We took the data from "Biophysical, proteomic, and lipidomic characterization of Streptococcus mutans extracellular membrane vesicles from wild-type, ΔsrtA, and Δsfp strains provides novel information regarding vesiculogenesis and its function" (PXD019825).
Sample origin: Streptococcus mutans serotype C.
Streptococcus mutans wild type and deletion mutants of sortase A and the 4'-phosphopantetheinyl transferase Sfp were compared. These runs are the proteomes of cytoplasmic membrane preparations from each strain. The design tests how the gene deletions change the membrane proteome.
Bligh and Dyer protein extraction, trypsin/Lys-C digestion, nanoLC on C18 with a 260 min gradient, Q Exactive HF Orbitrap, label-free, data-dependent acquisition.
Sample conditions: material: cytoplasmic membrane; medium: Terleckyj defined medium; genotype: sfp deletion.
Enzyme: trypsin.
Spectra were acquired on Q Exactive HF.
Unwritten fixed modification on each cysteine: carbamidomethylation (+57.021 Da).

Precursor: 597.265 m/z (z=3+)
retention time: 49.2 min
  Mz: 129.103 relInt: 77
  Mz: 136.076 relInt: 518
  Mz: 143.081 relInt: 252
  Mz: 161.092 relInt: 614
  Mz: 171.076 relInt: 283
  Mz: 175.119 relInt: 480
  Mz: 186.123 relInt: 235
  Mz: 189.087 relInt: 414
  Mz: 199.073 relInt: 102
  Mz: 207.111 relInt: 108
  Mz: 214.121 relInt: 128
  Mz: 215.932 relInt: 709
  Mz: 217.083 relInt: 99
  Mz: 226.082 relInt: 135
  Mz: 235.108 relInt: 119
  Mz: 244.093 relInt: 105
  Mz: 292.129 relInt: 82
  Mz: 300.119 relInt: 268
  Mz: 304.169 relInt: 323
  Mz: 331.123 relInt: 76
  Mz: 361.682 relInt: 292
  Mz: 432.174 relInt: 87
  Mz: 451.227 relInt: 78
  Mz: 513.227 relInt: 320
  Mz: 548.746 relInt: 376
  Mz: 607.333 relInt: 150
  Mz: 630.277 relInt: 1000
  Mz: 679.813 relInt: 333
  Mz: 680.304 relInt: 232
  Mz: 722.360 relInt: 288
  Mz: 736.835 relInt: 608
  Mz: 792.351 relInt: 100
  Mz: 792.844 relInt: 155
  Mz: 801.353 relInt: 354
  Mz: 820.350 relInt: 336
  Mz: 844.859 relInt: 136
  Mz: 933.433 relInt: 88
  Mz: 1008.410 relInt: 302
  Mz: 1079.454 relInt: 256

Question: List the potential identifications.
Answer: TSENVYAGMDDEFRR - 0.99

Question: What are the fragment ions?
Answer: 136.076 imm Y; 161.092 a2+; 171.076 b2-H2O+; 175.119 y1+; 186.123 NV-CO internal; 189.087 b2+; 199.073 SE-H2O internal; 207.111 YA-CO internal; 214.121 NV internal; 217.083 SE internal; 226.082 EN-H2O internal; 235.108 YA internal; 244.093 EN internal; 292.129 YAG internal; 300.119 b3-H2O+; 304.169 y4++; 331.123 SEN internal; 361.682 y5++; 432.174 b4+; 513.227 y8++; 548.746 y9++; 607.333 y4+; 630.277 y10++; 679.813 y11++; 722.360 y5+; 736.835 y12++; 792.351 y13-H2O++; 792.844 y13-NH3++; 801.353 y13++; 1079.454 y9-NH3+

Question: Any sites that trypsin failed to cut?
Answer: Number missed: 1, directly after R14.

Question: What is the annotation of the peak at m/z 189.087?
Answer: The peak at m/z 189.087 is the ion b2+, which here means the first 2 residues (TS), charge 1+.